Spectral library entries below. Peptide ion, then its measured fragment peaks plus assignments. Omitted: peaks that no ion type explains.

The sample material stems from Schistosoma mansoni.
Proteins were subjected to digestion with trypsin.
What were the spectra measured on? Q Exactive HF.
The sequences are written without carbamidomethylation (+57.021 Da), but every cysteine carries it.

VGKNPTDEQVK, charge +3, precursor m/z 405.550
84.045 8 imm(E-18)
84.081 26 imm(K-17)
101.071 5 imm(Q)
129.102 90 a2
130.086 13 y1-17
147.113 9 y1
157.097 6 b2
186.123 36 int(GK)
246.181 7 y2
300.167 17 int(GKN)
313.149 6 int(NPT)
618.309 21 y5
816.411 100 y7
930.451 31 y8
Estimated probability: 0.99

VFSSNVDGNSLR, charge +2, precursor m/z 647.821
120.081 62 imm(F)
175.119 15 y1
219.148 31 a2
247.143 14 b2
375.235 4 y3
546.299 50 y5
661.325 58 y6
760.395 20 y7
857.410 8 y8-17
874.435 10 y8
961.470 29 y9
1048.502 100 y10
Estimated probability: 0.99